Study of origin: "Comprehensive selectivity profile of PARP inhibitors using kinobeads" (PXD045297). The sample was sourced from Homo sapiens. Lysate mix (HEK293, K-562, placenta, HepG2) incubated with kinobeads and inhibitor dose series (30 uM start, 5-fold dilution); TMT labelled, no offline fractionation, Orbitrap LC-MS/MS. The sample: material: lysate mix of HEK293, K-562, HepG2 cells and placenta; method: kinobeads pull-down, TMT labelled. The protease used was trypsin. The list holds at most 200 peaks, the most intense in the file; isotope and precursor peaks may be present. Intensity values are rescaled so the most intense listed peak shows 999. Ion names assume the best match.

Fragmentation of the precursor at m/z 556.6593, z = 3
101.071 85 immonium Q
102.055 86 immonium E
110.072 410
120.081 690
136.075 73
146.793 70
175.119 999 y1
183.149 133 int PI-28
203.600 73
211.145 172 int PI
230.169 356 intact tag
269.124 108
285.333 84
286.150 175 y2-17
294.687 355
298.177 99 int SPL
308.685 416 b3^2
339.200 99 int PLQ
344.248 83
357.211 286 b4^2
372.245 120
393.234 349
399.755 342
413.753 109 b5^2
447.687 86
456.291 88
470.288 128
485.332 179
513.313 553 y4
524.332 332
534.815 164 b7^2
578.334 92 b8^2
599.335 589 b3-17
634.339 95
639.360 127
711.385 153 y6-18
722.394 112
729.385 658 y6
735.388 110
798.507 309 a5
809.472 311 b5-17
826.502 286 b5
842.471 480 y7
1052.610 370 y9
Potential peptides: {"[TMT6plex]-RTEPILESPLQR": "secure, 99%"}
Mods: a TMT 6/10/11-plex tag on the N-terminus | Molecular formula: C70[13C]4H127N20[15N]O22 | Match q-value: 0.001 | Protein: TRAF2 and NCK-interacting protein kinase (TNIK, Q9UKE5) | Neutral mass: 1666.956 Da | Order not fixed by the main ion series: R1-E3, P9-Q11